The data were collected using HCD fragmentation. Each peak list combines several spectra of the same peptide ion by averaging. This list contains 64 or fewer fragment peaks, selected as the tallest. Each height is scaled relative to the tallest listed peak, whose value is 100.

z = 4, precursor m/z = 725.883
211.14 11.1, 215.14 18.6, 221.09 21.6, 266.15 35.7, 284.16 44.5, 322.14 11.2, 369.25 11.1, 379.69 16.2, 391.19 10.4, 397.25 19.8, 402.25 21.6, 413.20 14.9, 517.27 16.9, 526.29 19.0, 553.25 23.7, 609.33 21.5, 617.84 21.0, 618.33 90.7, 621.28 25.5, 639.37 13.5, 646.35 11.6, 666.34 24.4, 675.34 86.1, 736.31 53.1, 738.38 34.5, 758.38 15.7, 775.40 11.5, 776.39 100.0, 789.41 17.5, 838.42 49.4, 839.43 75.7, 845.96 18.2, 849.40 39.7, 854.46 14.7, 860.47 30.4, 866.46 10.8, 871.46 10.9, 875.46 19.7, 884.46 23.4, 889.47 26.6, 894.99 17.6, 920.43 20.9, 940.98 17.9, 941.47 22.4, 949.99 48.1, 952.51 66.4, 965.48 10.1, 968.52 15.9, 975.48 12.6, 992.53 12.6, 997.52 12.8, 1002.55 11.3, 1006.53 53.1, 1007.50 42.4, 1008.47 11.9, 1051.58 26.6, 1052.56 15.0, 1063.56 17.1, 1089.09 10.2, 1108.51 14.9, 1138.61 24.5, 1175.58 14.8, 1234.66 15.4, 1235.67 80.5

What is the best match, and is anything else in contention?
YGTPPHAGLAFGLDRLTMLLTGTDNIR
Conf.: 99%

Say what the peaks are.
215.14 -> LT internal; 221.09 -> b2; 322.14 -> b3; 379.69 -> y7-18^2; 402.25 -> y3; 517.27 -> y4; 675.34 -> y6; 758.38 -> y7-18; 776.39 -> y7; 860.47 -> y24^3; 871.46 -> y8-18; 875.46 -> b17-18^2; 884.46 -> b17^2; 889.47 -> y8; 894.99 -> y16^2; 940.98 -> b18-18^2; 941.47 -> b18-17^2; 949.99 -> b18^2; 965.48 -> b10; 968.52 -> y17^2; 997.52 -> b19-18^2; 1002.55 -> y9; 1006.53 -> b19^2; 1051.58 -> y19-18^2; 1089.09 -> y20^2